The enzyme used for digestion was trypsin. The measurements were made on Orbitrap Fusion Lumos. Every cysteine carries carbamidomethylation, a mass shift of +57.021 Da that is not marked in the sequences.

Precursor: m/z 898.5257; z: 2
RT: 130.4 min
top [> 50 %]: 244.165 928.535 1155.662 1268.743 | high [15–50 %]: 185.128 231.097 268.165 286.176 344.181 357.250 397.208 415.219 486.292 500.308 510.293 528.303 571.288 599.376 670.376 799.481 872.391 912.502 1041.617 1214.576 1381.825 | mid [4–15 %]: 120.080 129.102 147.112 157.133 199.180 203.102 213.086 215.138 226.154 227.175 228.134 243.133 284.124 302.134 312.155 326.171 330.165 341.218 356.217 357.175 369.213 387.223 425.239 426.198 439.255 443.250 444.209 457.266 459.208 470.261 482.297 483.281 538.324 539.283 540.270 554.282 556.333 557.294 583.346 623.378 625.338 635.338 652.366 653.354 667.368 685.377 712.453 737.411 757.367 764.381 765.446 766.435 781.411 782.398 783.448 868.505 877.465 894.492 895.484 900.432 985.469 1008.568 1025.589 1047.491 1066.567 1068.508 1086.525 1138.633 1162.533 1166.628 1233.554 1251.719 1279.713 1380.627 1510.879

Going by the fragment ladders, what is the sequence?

The precursor is at m/z 898.5257, its charge is 2+, and its neutral mass is 1795.037 Da.

y series read C-terminus first; origin at water plus a proton (19.018):
y1 147.112: +128.094 = K
y2 244.165: +97.053 = P
y3 357.250: +113.085 = L/I
y4 486.292: +129.042 = E
y5 599.376: +113.084 = L/I
y6 712.453: +113.077 = L/I
y7 799.481: +87.028 = S
y8 928.535: +129.054 = E
y9 1041.617: +113.082 = L/I
y10 1155.662: +114.045 = N
y11 1268.743: +113.081 = L/I
y12 1381.825: +113.082 = L/I
y13 1510.879: +129.054 = E
Between the last y ion and the whole peptide (MH+): 285.17 = perhaps V + W (order unknown)

b ladder (N-terminus first), start = proton (1.007):
b2 185.128: +184.121 = perhaps A + L/I (order unknown)
b3 286.176: +101.048 = T
b4 415.219: +129.043 = E
b5 528.303: +113.084 = L/I
b? 868.505: +340.202 = an unresolved gap

Together the steps give (184.121 Da)TELLNLESLLELPK, with each open stretch written as its mass. Any L could be I.

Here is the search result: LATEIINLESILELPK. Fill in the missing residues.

LA weighs 184.121, for the gap of 184.121.
Whole peptide: calculated 1795.034 Da, measured 1795.037.

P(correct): 0.99
Marked peaks: 147.11 (y1); 244.17 (y2); 357.25 (y3); 486.29 (y4); 599.38 (y5); 712.45 (y6); 799.48 (y7); 928.54 (y8); 1041.62 (y9); 1155.66 (y10); 1268.74 (y11); 1381.83 (y12); 1510.88 (y13); 185.13 (b2); 286.18 (b3); 415.22 (b4); 528.30 (b5); 868.51 (b8); 129.10 (y1-H2O); 226.15 (y2-H2O); 1138.63 (y10-NH3); 1251.72 (y11-NH3); 268.17 (b3-H2O); 397.21 (b4-H2O); 510.29 (b5-H2O); 623.38 (b6-H2O); 737.41 (b7-H2O); 1066.57 (b10-H2O); 157.13 (a2); 387.22 (a4); 500.31 (a5); 199.18 (int II-CO); 203.10 (int TE-CO); 213.09 (int TE-H2O); 215.14 (int EI-CO); 227.18 (int II); 228.13 (int IN); 231.10 (int TE); 243.13 (int EI); 284.12 (int ATE-H2O); 302.13 (int ATE); 312.16 (int LES-H2O); 326.17 (int TEI-H2O); 330.17 (int LES); 341.22 (int IIN); 344.18 (int TEI); 356.22 (int EII); 357.18 (int NLE); 443.25 (int LESI); 444.21 (int NLES); 457.27 (int TEII); 470.26 (int EIIN)
Further peaks fit a co-eluting peptide: REDAVWDLTQVFADFAEGDFHPK/3 at m/z 898.43, with 872.39 (b7); 985.47 (b8); 1047.49 (y9); 1086.53 (b9); 1214.58 (b10); 1233.55 (y11); 1380.63 (y12)